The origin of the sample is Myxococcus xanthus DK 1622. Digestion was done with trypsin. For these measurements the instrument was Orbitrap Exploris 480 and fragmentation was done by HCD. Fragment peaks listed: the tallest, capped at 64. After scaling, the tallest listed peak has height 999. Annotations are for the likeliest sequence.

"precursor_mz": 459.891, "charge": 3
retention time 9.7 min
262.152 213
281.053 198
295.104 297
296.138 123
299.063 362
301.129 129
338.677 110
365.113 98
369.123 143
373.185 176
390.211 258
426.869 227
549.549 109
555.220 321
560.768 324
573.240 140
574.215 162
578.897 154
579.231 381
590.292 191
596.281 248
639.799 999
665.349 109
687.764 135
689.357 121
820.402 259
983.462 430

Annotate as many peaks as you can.
590.29 -> y5 | 689.36 -> y6 | 820.40 -> y7 | 983.46 -> y8 | 560.77 -> y9++ | 596.28 -> y10++ | 639.80 -> y11++ | 426.87 -> y11+++ | 296.14 -> internal SAH | 301.13 -> internal HY

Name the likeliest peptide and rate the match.
1. VSAHYMVDRDGK: confident